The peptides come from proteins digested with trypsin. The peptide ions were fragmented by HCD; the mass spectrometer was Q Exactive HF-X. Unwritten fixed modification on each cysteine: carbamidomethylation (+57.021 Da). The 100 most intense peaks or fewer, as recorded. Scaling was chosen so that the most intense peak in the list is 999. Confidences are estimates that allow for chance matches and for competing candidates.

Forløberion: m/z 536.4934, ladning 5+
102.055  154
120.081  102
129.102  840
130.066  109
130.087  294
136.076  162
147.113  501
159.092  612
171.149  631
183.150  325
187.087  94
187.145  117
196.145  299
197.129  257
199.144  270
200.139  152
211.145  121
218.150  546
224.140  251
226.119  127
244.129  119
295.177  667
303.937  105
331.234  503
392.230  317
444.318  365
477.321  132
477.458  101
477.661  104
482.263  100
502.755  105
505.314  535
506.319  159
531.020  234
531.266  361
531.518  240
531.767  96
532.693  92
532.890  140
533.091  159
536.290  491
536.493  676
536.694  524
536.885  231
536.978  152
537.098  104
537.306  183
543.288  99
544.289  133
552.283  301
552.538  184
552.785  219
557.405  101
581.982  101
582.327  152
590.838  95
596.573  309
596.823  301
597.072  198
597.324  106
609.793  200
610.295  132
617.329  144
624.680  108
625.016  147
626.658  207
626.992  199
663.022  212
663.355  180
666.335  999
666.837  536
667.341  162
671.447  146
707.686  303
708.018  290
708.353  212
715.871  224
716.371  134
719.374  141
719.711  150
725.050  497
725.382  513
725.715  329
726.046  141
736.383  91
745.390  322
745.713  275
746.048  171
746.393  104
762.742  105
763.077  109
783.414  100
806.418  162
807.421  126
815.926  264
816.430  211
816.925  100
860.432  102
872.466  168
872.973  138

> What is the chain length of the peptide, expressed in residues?
It contains 23 residues.

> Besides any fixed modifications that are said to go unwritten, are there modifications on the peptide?
Yes, it bears cyclisation to pyroglutamate on the N-terminus.

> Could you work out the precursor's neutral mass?
That works out to 2677.431 Da: (m/z − 1.00728) × 5.

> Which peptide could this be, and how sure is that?
(pyro)-QLAPIWDKLGETYKDHENIIIAK (confidence 90%)

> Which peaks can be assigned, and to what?
147.11: y1 +K, 218.15: y2 +A, 331.23: y3 +I, 444.32: y4 +I, 557.41: y5 +I, 671.45: y6 +N, 590.84: y10++, 482.26: y12+++ +TY, 815.93: y14++ +GE, 544.29: y14+++, 872.47: y15++ +L, 581.98: y15+++, 624.68: y16+++ +K, 663.02: y17+++ +D, 725.05: y18+++ +W, 762.74: y19+++ +I, 477.46: y20^5 +P, 745.71: b19+++, 129.10: y1-H2O, 130.09: y1-NH3, 200.14: y2-H2O, 392.23: y7-NH3++, 582.33: y10-NH3++, 197.13: a2, 532.89: prec-H2O^5, 533.09: prec-NH3^5, 536.49: prec^5, 102.06: imm E, 136.08: imm Y, 159.09: imm W, 477.66: y20^5 13C, 536.69: prec^5 13C, 625.02: y16+++ 13C, 663.36: y17+++ 13C, 725.38: y18+++ 13C, 725.72: y18+++ 13C2, 726.05: y18+++ 13C3, 746.05: b19+++ 13C, 763.08: y19+++ 13C, 816.43: y14++ 13C, 816.93: y14++ 13C2, 872.97: y15++ 13C